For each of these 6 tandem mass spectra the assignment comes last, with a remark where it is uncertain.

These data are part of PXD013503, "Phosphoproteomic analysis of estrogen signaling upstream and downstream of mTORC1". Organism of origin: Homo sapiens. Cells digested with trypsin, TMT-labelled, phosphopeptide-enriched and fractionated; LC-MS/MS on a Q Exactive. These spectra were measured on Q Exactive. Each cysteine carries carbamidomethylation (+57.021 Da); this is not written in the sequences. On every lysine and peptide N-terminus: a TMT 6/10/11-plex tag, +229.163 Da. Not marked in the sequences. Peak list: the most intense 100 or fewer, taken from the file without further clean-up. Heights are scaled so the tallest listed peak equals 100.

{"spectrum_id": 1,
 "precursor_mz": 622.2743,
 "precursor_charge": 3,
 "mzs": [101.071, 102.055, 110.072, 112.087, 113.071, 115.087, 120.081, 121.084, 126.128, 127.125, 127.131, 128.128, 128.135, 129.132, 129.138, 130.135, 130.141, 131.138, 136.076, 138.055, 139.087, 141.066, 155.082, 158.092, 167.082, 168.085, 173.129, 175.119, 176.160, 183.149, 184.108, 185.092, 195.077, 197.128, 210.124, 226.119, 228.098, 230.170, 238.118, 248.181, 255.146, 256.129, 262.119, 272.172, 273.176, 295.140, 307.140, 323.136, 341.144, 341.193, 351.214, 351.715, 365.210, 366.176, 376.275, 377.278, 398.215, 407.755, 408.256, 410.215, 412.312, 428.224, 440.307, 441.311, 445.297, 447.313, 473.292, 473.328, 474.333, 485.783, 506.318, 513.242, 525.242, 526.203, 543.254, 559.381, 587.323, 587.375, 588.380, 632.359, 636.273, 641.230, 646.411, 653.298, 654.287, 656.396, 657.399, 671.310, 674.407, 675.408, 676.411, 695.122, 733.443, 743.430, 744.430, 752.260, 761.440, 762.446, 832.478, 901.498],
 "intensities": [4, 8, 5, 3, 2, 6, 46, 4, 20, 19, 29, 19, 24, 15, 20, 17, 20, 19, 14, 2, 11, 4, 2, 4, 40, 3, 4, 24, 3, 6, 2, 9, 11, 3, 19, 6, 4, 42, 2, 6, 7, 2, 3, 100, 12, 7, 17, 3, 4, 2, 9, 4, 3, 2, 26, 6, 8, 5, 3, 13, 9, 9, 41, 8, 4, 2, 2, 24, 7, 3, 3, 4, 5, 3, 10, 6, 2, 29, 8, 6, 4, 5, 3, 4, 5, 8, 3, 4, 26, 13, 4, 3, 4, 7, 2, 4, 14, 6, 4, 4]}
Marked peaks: [(101.071, "imm. Q"), (112.087, "imm. R-NH3"), (120.081, "imm. F"), (121.084, "imm. F isotope"), (126.128, "reporter"), (127.125, "reporter"), (127.131, "reporter"), (128.128, "reporter"), (128.135, "reporter"), (129.132, "reporter"), (129.138, "reporter"), (130.135, "reporter"), (130.141, "reporter"), (131.138, "reporter"), (158.092, "y1-NH3"), (175.119, "y1"), (226.119, "internal PQ"), (230.170, "whole tag"), (255.146, "y2-NH3"), (272.172, "y2"), (273.176, "y2 isotope"), (341.144, "internal PQD"), (341.193, "y3-H3PO4"), (412.312, "a2"), (428.224, "y4-H3PO4"), (440.307, "b2"), (441.311, "b2 isotope"), (526.203, "y4"), (543.254, "y5-H3PO4"), (559.381, "a3"), (587.375, "b3"), (588.380, "b3 isotope"), (641.230, "y5"), (646.411, "a4"), (656.396, "b4-H2O"), (657.399, "b4-H2O isotope"), (671.310, "y6-H3PO4"), (674.407, "b4"), (675.408, "b4 isotope"), (676.411, "b4 2nd isotope"), (733.443, "a5"), (743.430, "b5-H2O"), (744.430, "b5-H2O isotope"), (752.260, "y6-NH3"), (761.440, "b5"), (762.446, "b5 isotope"), (832.478, "b6"), (901.498, "b7-H3PO4")]
Top hit: PLFSSAS(+79.97)PQDSS(+79.97)PR (0.98)
Matched intensity: 66%
Protein: Nuclear factor 1 B-type (NFIB, O00712)
Position in protein: 322-335

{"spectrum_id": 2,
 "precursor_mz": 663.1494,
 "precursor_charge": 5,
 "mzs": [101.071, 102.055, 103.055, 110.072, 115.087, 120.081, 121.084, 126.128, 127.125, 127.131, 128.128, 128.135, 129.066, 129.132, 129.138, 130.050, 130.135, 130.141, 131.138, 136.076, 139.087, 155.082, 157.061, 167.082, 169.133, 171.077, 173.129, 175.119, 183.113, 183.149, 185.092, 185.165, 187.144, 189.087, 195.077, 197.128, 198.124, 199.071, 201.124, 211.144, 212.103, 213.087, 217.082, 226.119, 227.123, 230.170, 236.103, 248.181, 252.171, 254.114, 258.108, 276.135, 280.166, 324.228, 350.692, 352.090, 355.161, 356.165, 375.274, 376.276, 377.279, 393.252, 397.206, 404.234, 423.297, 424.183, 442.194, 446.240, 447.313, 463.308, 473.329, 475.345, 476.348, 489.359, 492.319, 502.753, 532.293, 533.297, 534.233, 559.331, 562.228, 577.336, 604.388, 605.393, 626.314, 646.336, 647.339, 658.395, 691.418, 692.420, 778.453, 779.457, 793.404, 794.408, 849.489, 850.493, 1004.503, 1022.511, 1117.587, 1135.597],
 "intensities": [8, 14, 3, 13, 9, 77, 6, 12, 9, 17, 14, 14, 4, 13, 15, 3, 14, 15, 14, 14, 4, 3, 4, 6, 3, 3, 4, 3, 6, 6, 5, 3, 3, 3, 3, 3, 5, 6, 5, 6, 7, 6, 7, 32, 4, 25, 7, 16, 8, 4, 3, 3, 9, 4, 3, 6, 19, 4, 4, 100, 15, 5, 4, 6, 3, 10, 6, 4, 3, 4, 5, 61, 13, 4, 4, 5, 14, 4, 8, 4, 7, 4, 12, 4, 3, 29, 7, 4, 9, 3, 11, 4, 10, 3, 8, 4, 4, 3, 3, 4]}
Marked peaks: [(101.071, "imm. Q"), (102.055, "imm. E"), (120.081, "imm. F"), (121.084, "imm. F isotope"), (126.128, "reporter"), (127.125, "reporter"), (127.131, "reporter"), (128.128, "reporter"), (128.135, "reporter"), (129.132, "reporter"), (129.138, "reporter"), (130.135, "reporter"), (130.141, "reporter"), (131.138, "reporter"), (167.082, "internal PS-H2O"), (169.133, "internal VP-CO"), (173.129, "internal SL-CO"), (183.113, "internal SL-H2O"), (183.149, "internal LP-CO"), (185.092, "internal PS"), (189.087, "internal ES-CO"), (197.128, "internal VP"), (198.124, "internal PQ-CO"), (199.071, "internal ES-H2O"), (201.124, "internal SL"), (211.144, "internal LP"), (217.082, "internal ES"), (226.119, "internal PQ"), (227.123, "internal PQ isotope"), (230.170, "whole tag"), (258.108, "internal QE"), (276.135, "internal FQ"), (324.228, "internal PLL"), (352.090, "internal PSS(+79.97)"), (355.161, "internal PQE"), (356.165, "internal PQE isotope"), (376.276, "y1"), (377.279, "y1 isotope"), (404.234, "b2"), (423.297, "internal PLLV"), (442.194, "internal PQES"), (475.345, "y2"), (476.348, "y2 isotope"), (532.293, "b3"), (533.297, "b3 isotope"), (562.228, "internal PSS(+79.97)PL"), (604.388, "y3"), (605.393, "y3 isotope"), (626.314, "internal PQESLA"), (646.336, "b4"), (647.339, "b4 isotope"), (691.418, "y4"), (692.420, "y4 isotope"), (778.453, "y5"), (779.457, "y5 isotope"), (793.404, "b5"), (794.408, "b5 isotope"), (849.489, "y6"), (850.493, "y6 isotope"), (1004.503, "b7-H2O"), (1022.511, "b7"), (1117.587, "b8-H2O"), (1135.597, "b8")]
Top hit: SSQNFQTLPSS(+79.97)PLLVPQESLASSEVK (0.65) or SSQNFQTLPS(+79.97)SPLLVPQESLASSEVK (0.15) or SSQNFQTLPSSPLLVPQES(+79.97)LASSEVK (0.15)

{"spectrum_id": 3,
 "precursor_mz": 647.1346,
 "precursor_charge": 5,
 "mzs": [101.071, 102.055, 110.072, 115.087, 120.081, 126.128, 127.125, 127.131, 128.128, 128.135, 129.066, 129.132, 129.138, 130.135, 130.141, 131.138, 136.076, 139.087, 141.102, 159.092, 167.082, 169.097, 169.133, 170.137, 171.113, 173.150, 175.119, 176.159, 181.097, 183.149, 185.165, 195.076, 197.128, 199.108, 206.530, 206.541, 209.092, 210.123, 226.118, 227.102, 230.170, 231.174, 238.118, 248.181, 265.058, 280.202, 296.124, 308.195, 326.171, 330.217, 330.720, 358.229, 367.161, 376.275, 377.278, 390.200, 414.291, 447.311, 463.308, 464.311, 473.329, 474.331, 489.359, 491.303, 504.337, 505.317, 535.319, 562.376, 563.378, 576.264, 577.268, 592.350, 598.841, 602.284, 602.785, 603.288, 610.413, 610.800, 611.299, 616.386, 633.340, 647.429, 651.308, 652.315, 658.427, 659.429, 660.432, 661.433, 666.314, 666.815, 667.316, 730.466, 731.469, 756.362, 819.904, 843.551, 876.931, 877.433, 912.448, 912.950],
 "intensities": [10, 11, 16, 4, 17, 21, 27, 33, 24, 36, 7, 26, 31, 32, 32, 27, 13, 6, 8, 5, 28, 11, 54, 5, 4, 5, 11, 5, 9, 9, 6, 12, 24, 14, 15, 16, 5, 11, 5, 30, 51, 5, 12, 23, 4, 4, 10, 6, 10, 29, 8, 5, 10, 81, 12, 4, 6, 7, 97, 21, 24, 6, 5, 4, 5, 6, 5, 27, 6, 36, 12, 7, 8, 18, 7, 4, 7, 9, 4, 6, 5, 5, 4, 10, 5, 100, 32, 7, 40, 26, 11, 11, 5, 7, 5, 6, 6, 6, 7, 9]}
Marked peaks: none
Top hit: not identified

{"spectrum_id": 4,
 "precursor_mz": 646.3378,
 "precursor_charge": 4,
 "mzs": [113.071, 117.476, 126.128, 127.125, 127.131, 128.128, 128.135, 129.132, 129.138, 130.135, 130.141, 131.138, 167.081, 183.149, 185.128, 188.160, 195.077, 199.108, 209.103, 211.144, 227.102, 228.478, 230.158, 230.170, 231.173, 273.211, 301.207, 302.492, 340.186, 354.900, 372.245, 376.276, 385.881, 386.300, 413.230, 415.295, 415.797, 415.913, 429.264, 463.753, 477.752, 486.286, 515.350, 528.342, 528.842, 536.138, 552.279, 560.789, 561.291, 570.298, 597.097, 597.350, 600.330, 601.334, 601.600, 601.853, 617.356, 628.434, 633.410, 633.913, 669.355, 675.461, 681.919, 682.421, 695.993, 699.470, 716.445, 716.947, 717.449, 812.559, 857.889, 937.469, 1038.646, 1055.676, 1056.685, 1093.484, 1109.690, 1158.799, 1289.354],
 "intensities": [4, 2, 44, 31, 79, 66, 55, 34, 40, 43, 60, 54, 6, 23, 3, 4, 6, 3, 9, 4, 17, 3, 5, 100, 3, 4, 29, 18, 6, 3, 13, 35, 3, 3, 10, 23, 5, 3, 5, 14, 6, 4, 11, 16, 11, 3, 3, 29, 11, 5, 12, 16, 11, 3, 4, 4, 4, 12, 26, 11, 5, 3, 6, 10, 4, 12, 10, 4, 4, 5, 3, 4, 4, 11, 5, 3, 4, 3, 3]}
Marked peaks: [(126.128, "reporter"), (127.125, "reporter"), (127.131, "reporter"), (128.128, "reporter"), (128.135, "reporter"), (129.132, "reporter"), (129.138, "reporter"), (130.135, "reporter"), (130.141, "reporter"), (131.138, "reporter"), (183.149, "internal PL-CO"), (185.128, "internal LA"), (199.108, "internal EP-CO"), (211.144, "internal PL"), (227.102, "internal EP"), (230.170, "whole tag"), (231.173, "whole tag isotope"), (273.211, "a1"), (301.207, "b1"), (340.186, "internal LPE"), (372.245, "b2"), (376.276, "y1"), (413.230, "b7-H3PO4++"), (415.295, "y5++"), (415.797, "y5++ isotope"), (429.264, "b3"), (477.752, "b8-H3PO4++"), (486.286, "b4"), (515.350, "y2-NH3"), (528.342, "y7++"), (528.842, "y7++ isotope"), (600.330, "b5"), (601.334, "b5 isotope"), (628.434, "y3-NH3"), (633.410, "y9++"), (633.913, "y9++ isotope"), (669.355, "b6-H3PO4"), (699.470, "y4-NH3"), (716.445, "y11-H3PO4++"), (716.947, "y11-H3PO4++ isotope"), (717.449, "y11-H3PO4++ 2nd isotope"), (812.559, "y5-NH3"), (1038.646, "y7-NH3"), (1055.676, "y7"), (1056.685, "y7 isotope")]
Top hit: AAGGNS(+79.97)REPS(+79.97)PLPELALRK with an M+1 precursor (0.99)
Matched intensity: 81%
Protein: T-box transcription factor TBX2 (TBX2, Q13207)
Position in protein: 648-666

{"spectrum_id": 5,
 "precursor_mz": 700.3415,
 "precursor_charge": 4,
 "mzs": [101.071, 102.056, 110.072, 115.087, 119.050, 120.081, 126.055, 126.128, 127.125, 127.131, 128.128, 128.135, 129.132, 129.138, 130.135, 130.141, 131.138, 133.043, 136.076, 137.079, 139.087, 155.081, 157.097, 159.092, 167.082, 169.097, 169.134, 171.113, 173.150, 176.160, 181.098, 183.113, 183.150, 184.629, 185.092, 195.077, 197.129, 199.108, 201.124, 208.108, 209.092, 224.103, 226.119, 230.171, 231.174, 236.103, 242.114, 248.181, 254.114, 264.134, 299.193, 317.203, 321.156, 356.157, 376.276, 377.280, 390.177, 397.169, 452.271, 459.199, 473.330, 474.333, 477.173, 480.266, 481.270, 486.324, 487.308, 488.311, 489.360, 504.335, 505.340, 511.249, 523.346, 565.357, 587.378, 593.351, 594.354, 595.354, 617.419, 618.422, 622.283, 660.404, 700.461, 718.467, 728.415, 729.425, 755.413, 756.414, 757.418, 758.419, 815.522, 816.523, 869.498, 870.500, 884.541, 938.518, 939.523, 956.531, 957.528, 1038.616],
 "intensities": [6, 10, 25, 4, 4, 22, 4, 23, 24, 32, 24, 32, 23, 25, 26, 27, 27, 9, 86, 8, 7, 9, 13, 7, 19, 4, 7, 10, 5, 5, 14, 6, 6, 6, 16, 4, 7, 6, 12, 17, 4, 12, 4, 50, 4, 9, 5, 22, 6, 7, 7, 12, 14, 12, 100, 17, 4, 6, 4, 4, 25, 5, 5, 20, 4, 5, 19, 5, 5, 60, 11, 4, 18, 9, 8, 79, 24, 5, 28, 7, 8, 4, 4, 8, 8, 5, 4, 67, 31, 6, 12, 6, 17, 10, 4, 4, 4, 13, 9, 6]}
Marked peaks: [(101.071, "imm. Q"), (126.128, "reporter"), (127.125, "reporter"), (127.131, "reporter"), (128.128, "reporter"), (128.135, "reporter"), (129.132, "reporter"), (129.138, "reporter"), (130.135, "reporter"), (130.141, "reporter"), (131.138, "reporter"), (136.076, "imm. Y"), (137.079, "imm. Y isotope"), (155.081, "internal PG"), (157.097, "internal SP-CO"), (167.082, "internal SP-H2O"), (171.113, "internal PT-CO"), (181.098, "internal PT-H2O"), (183.113, "internal LS-H2O"), (185.092, "internal SP"), (199.108, "internal PT"), (201.124, "internal LS"), (224.103, "internal PSG-H2O"), (230.171, "whole tag"), (231.174, "whole tag isotope"), (242.114, "internal PSG"), (317.203, "b1"), (356.157, "internal PSGN"), (376.276, "y1"), (377.280, "y1 isotope"), (452.271, "a2"), (480.266, "b2"), (481.270, "b2 isotope"), (486.324, "y2-H2O"), (487.308, "y2-NH3"), (488.311, "y2-NH3 isotope"), (504.335, "y2"), (505.340, "y2 isotope"), (565.357, "a3"), (593.351, "b3"), (594.354, "b3 isotope"), (595.354, "b3 2nd isotope"), (617.419, "y3"), (618.422, "y3 isotope"), (700.461, "y4-H2O"), (718.467, "y4"), (728.415, "a4"), (729.425, "a4 isotope"), (756.414, "b4"), (757.418, "b4 isotope"), (758.419, "b4 2nd isotope"), (815.522, "y5"), (816.523, "y5 isotope"), (869.498, "b5"), (870.500, "b5 isotope"), (884.541, "y6-H3PO4"), (938.518, "b6-H2O"), (939.523, "b6-H2O isotope"), (956.531, "b6"), (957.528, "b6 isotope"), (1038.616, "y8-H3PO4")]
Top hit: SYLYLSPSGNSS(+79.97)PPGS(+79.97)PTLQK (0.65) or SYLYLSPS(+79.97)GNSSPPGS(+79.97)PTLQK (0.15) or SYLYLSPSGNS(+79.97)SPPGS(+79.97)PTLQK (0.15)
Protein: Tumor protein D52 (TPD52, P55327)
Position in protein: 25-45

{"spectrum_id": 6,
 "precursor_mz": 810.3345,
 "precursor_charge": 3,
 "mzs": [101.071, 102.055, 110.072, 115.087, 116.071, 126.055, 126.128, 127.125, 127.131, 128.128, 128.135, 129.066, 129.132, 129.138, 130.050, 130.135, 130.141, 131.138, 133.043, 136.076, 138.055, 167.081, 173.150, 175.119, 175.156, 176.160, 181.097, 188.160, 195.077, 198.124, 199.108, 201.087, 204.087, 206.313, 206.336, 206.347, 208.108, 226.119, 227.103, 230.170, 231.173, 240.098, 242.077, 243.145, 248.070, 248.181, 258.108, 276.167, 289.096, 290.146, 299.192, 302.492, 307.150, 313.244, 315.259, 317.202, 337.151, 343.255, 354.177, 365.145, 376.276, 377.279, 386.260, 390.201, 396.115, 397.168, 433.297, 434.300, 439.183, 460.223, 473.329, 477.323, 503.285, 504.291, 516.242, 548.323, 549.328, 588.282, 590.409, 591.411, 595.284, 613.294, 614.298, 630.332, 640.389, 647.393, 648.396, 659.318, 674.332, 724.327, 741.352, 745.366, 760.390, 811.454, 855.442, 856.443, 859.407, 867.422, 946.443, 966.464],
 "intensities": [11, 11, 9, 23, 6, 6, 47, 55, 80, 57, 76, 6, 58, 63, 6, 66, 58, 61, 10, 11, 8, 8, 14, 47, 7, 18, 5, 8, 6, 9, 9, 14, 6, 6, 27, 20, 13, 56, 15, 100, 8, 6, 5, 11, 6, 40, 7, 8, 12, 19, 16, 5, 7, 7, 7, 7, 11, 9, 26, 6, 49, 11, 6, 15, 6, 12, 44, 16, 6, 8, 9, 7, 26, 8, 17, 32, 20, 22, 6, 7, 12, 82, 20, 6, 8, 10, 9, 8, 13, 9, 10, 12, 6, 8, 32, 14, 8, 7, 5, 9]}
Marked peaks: none
Top hit: no reliable match